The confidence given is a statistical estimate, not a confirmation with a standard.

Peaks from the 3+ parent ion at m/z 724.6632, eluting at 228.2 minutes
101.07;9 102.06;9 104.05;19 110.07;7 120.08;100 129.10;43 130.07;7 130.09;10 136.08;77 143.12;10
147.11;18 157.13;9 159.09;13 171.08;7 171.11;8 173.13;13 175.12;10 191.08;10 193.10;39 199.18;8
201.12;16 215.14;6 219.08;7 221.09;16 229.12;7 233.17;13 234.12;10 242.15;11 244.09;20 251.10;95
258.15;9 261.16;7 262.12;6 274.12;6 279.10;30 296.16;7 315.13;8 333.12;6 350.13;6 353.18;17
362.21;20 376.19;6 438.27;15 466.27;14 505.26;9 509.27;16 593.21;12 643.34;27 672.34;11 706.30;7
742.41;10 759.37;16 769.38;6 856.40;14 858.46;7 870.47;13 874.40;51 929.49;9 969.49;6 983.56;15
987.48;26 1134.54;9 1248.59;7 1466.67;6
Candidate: DYADGAISMNFLDSYFSQK 0.99
PTMs: none
From protein: Desmoglein-3 (DSG3, P32926)
Taxon: Homo sapiens
Precursor neutral mass: 2170.968 Da
Ions assigned: immonium Q = 101.07, immonium M = 104.05, immonium F = 120.08, y1-H2O+ = 129.10, y1-NH3+ = 130.09, immonium Y = 136.08, y1+ = 147.11, internal-IS-CO = 173.13, internal-SM-CO = 191.08, internal-IS = 201.12, internal-SM = 219.08, internal-LD = 229.12, internal-FL-CO = 233.17, internal-NF-CO = 234.12, internal-GAI = 242.15, internal-ADG = 244.09, a2+ = 251.10, y2-NH3+ = 258.15, internal-FL = 261.16, internal-NF = 262.12, b2+ = 279.10, internal-ADGA = 315.13, internal-SMN = 333.12, b3+ = 350.13, y3+ = 362.21, internal-FLD = 376.19, y4+ = 509.27, b6+ = 593.21, y5+ = 672.34, b7+ = 706.30, y6+ = 759.37, y7+ = 874.40, y8+ = 987.48, y9+ = 1134.54, y10+ = 1248.59, y12+ = 1466.67

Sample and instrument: Origin (species): Homo sapiens. Protein cleavage by trypsin. Fragmentation technique: HCD.